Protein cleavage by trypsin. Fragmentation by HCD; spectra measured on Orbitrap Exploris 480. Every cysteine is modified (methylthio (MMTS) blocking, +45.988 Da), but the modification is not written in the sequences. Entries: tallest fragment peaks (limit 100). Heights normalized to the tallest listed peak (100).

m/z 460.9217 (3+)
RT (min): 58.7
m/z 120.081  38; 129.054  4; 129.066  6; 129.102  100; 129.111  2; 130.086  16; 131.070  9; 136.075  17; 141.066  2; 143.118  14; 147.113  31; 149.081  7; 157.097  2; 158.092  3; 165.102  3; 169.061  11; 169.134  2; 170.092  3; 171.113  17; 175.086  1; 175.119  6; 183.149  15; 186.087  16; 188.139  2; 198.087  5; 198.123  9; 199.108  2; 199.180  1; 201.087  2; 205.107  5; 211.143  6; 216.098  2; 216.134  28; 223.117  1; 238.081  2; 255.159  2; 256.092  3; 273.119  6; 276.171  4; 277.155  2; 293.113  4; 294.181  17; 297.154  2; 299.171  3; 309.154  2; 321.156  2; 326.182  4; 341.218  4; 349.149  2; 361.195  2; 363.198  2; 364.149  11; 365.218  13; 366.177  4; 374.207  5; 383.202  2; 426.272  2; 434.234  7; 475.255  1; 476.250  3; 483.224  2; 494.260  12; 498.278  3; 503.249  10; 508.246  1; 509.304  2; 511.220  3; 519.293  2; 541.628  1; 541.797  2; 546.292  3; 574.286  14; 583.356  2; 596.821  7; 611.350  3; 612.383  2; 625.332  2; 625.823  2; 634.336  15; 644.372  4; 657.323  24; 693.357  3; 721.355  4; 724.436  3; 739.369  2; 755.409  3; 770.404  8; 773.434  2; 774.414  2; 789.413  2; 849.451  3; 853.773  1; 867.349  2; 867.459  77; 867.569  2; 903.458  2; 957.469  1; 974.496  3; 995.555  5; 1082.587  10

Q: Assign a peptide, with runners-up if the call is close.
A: LGQSKPIYEAFK, probability 0.99

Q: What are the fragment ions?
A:
120.081 → imm F
129.102 → y1-H2O
130.086 → y1-NH3
136.075 → imm Y
143.118 → a2
147.113 → y1
158.092 → int(GQ-CO)
171.113 → b2
183.149 → int(PI-CO)
186.087 → int(GQ)
188.139 → int(SK-CO)
198.087 → int(QS-H2O)
198.123 → int(SK-H2O)
201.087 → int(EA)
211.143 → int(PI)
216.098 → int(QS)
216.134 → int(SK)
273.119 → int(GQS)
276.171 → y2-H2O
277.155 → y2-NH3
293.113 → int(YE)
294.181 → y2
299.171 → b3
364.149 → int(YEA)
365.218 → y3
374.207 → int(PIY)
426.272 → int(SKPI)
434.234 → y7 2+
476.250 → y4-H2O
494.260 → y4
498.278 → y8 2+
503.249 → int(PIYE)
511.220 → int(YEAF)
541.797 → y9 2+
574.286 → int(PIYEA)
583.356 → a6
596.821 → y10-H2O 2+
611.350 → b6
625.332 → y11-H2O 2+
625.823 → y11-NH3 2+
634.336 → y11 2+
657.323 → y5
721.355 → int(PIYEAF)
724.436 → b7
770.404 → y6
849.451 → y7-H2O
867.459 → y7
995.555 → y8
1082.587 → y9

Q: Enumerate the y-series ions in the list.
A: y1, y2, y3, y4, y5, y6, y7, y8, y9 and y11.

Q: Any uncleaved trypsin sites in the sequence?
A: Missed sites: 0.

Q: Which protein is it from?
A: oligopeptidase A (AXG93_4079s1310, A0A176VT97), residues 224 to 235.